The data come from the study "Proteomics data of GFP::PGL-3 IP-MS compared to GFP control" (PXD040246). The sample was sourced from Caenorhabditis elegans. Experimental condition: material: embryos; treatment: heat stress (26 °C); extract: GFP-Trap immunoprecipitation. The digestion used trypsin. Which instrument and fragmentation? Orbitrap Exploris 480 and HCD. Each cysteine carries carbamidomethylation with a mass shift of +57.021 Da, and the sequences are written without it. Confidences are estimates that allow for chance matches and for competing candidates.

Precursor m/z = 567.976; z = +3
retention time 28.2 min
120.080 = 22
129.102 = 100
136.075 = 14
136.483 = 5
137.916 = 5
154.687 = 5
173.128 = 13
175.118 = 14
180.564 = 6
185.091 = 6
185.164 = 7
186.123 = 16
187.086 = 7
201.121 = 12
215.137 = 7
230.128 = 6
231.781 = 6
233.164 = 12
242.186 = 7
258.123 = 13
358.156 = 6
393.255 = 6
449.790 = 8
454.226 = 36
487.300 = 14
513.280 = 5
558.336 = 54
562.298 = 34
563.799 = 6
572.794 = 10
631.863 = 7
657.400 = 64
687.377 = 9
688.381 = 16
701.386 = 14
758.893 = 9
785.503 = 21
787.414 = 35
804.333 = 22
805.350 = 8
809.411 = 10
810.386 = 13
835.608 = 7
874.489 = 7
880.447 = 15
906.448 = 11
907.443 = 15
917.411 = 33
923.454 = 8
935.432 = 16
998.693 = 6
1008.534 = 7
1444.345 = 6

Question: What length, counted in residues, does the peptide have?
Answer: 16 amino acid residues.

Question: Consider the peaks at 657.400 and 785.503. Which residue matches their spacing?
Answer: Here the gap is 128.103, a match for lysine (K) with its residue mass of 128.095.

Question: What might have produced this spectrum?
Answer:
1. KGDSSAEELKVAAQLR, probability 0.99

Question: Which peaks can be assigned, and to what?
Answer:
657.400,y6
558.336,y5
787.414,y15 2+
562.298,p-NH3 3+
917.411,b9
804.333,b8
785.503,y7
186.123,b2
175.118,y1
701.386,y13 2+
487.300,y4
572.794,b11 2+
758.893,y14 2+
449.790,y8 2+
242.186,internal LK
393.255,y7 2+
563.799,b11-H2O 2+